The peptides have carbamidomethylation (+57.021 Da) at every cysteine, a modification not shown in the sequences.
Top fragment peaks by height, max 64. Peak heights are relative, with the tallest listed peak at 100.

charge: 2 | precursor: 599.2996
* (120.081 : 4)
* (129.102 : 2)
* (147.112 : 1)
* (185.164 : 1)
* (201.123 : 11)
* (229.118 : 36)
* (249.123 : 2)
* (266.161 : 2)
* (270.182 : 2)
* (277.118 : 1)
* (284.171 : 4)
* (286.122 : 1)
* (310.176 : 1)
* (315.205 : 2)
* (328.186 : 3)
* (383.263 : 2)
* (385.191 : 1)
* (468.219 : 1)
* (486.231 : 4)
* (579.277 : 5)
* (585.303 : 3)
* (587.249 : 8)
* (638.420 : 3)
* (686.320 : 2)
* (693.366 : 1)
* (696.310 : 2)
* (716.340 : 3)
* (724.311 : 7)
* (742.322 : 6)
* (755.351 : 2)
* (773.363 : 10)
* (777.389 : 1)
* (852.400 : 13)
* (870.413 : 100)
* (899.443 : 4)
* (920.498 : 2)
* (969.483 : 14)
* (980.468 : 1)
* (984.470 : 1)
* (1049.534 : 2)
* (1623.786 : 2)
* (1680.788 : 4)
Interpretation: VEVPGMVSDHK (high)
Modifications: none
Molecular formula: C51H84N14O17S
Precursor error: -1.1 ppm
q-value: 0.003
Order taken from the database: V1-E2, S8-D9
Ions assigned: 129.102 -> y1-H2O, 147.112 -> y1, 201.123 -> a2, 229.118 -> b2, 266.161 -> y2-H2O, 284.171 -> y2, 286.122 -> int(PGM), 310.176 -> b3-H2O, 328.186 -> b3, 385.191 -> int(VPGM), 468.219 -> y4-H2O, 486.231 -> y4, 585.303 -> y5, 587.249 -> int(PGMVSD), 716.340 -> y6, 755.351 -> y7-H2O, 773.363 -> y7, 852.400 -> y8-H2O, 870.413 -> y8, 969.483 -> y9

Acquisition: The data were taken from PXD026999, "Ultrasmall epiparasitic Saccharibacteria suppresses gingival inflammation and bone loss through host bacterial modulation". The sample comes from Schaalia odontolytica. Experimental condition: material: cell wall; medium: brain heart infusion (BHI) broth; time: 24 h growth; extract: mutanolysin-released cell wall proteins. Cleaved with trypsin. Measured on Orbitrap Fusion.